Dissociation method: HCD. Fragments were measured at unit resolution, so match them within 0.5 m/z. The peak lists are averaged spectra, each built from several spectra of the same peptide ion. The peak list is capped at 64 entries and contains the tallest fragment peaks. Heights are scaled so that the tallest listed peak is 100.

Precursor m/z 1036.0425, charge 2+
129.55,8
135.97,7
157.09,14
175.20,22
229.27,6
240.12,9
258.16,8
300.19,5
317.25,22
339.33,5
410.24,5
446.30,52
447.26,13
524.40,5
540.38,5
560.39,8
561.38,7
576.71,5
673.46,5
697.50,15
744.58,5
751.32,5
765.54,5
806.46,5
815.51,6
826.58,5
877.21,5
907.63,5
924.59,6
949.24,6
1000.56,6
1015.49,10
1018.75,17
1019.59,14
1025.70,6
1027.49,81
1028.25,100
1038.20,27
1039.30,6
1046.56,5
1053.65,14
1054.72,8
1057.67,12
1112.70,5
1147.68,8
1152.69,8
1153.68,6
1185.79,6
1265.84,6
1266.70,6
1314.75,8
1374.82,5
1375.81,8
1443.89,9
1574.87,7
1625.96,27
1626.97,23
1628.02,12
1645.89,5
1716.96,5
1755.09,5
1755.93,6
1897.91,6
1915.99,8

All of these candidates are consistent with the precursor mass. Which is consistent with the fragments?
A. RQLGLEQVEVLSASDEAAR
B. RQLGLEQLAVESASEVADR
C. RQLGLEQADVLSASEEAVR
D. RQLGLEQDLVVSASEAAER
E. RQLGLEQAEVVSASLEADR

Answer: A
A count of matched b and y ions gives 17 for A, 5 for B, 4 for C, 10 for D and 6 for E.

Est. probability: 0.99
Explained peaks: 157.09 (y(1)-18); 175.20 (y(1)); 229.27 (y(2)-17); 300.19 (y(3)-17); 317.25 (y(3)); 446.30 (y(4)); 447.26 (y(4)+i); 540.38 (a(5)); 561.38 (y(5)); 697.50 (b(6)); 806.46 (y(8)); 907.63 (b(8)-17); 924.59 (b(8)); 1000.56 (y(10)-18); 1018.75 (y(10)); 1025.70 (a(9)); 1027.49 (precursor-18^2); 1053.65 (b(9)); 1054.72 (b(9)+i); 1147.68 (y(11)); 1152.69 (b(10)); 1153.68 (b(10)+i); 1265.84 (b(11)); 1266.70 (b(11)+i); 1374.82 (y(13)); 1625.96 (b(15)); 1626.97 (b(15)+i); 1755.09 (b(16)); 1755.93 (b(16)+i)